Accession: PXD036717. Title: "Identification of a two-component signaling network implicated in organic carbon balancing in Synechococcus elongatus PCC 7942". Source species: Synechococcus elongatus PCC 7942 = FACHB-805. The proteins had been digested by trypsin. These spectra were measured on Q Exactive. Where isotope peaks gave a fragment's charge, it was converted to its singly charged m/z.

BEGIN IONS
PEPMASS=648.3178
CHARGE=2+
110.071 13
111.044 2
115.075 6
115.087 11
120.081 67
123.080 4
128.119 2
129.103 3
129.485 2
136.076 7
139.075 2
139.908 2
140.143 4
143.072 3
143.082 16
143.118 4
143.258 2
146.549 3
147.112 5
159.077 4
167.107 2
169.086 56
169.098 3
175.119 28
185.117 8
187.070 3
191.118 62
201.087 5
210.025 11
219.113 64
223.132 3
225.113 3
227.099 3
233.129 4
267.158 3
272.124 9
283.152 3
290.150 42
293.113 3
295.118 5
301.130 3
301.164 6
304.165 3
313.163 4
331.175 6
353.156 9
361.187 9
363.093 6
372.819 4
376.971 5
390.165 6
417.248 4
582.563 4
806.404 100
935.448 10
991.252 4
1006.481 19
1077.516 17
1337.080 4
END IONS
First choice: AFAAEPYEIER
Probability: 99%
Modified residues: none
Molecular formula: C59H86N14O19
Monoisotopic mass: 1294.6194 Da
Error: +1.3 ppm
Intensity explained: 68%
Bond coverage: 7 of 10
Labelled peaks: 175.119 y1+, 304.165 y2+, 417.248 y3+, 806.404 y6+, 935.448 y7+, 1006.481 y8+, 1077.516 y9+, 219.113 b2+, 290.150 b3+, 361.187 b4+, 191.118 a2+, 115.087 internal AA-CO, 143.082 internal AA, 201.087 internal AE, 272.124 internal AAE, 293.113 internal YE, 390.165 internal EPY, 120.081 imm(F), 136.076 imm(Y)